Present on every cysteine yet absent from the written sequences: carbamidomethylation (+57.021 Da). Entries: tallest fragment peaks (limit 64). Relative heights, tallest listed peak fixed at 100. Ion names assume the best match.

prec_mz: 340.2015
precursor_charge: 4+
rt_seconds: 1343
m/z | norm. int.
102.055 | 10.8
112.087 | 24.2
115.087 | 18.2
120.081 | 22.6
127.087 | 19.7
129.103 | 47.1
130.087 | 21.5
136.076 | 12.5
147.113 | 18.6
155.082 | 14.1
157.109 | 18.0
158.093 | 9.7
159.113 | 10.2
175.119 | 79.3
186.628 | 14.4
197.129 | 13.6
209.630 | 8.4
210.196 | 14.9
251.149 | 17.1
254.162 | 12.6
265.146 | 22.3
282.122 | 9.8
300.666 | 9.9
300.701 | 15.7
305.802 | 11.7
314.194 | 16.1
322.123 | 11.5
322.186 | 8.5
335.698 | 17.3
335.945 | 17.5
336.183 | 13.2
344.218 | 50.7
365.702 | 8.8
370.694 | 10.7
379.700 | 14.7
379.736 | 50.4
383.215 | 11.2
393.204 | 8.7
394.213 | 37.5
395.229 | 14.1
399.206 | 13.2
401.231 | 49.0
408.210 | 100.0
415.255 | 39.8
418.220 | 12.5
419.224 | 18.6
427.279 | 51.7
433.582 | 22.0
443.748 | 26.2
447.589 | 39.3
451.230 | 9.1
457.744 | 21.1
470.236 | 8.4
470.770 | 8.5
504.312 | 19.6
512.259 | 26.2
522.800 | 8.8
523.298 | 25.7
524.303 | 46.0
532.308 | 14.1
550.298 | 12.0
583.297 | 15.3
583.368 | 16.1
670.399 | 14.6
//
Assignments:
m/z 175.119: y1+
m/z 300.701: y5++
m/z 344.218: y6++
m/z 379.736: y7++
m/z 415.255: y8++
m/z 401.231: y11+++
m/z 157.109: b2++
m/z 265.146: b4++
m/z 300.666: b5++
m/z 336.183: b6++
m/z 379.700: b7++
m/z 408.210: b8++
m/z 457.744: b9++
m/z 395.229: b11+++
m/z 158.093: y1-NH3+
m/z 314.194: y2-NH3+
m/z 427.279: y3-NH3+
m/z 583.368: y5-NH3+
m/z 670.399: y6-NH3+
m/z 470.770: y9-H2O++
m/z 383.215: b3-NH3+
m/z 512.259: b4-NH3+
m/z 583.297: b5-NH3+
m/z 370.694: b7-H2O++
m/z 399.206: b8-H2O++
m/z 335.698: precursor-H2O++++
m/z 335.945: precursor-NH3++++
m/z 102.055: imm(E)
m/z 112.087: imm(R-NH3)
Peptide: RRSEAASGVLRR (high)
Chemical formula: C54H100N24O17
Calculated mass: 1356.7698 Da
Backbone bonds with an ion: 9 of 11
Species: Homo sapiens
Neutral mass: 1356.777 Da

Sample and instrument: Species sampled: Homo sapiens. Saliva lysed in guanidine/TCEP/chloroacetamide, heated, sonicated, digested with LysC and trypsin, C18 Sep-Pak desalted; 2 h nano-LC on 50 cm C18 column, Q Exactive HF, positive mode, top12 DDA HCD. Conditions of this sample: material: stimulated saliva; extract: LysC and trypsin digest; method: nano-LC C18 reversed phase, Q Exactive HF, top12 DDA HCD. Proteins were cut into peptides with trypsin. Fragmentation = HCD.